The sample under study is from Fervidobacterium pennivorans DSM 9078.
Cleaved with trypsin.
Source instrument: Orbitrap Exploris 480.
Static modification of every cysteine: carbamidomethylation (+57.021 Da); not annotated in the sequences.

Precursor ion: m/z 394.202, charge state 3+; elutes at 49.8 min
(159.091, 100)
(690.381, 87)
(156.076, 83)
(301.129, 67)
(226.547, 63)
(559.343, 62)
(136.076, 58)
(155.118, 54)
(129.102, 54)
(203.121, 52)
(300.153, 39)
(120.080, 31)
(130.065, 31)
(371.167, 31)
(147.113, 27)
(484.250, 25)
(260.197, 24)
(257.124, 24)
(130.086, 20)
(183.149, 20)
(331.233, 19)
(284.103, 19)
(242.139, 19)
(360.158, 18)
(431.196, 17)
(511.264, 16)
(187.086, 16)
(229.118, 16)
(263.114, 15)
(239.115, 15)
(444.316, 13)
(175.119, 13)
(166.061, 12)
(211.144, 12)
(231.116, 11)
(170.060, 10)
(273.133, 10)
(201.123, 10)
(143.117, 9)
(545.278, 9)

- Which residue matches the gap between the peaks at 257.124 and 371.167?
  gap=114.043; residue=asparagine (N); residue mass=114.043

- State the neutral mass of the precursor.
  It is 1179.584 Da, since (m/z − 1.00728) × 3 gives that value.

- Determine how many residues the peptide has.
  The peptide is 9 residues long.

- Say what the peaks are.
  156.076 -> y1, 257.124 -> y2, 371.167 -> y3, 484.250 -> y4, 301.129 -> b2, 511.264 -> b4, 239.115 -> y2-H2O, 273.133 -> a2, 136.076 -> immonium Y, 159.091 -> immonium W

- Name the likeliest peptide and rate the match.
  {"YHPIWLNTH": "99%"}

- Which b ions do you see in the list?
  b2 and b4.

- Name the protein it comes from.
  L-lysine 2,3-aminomutase (Ferpe_0541, H9UAY6), residues 224 to 232.

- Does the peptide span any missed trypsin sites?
  None present.

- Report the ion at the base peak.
  m/z 159.091 = immonium W; the immonium ion of tryptophan.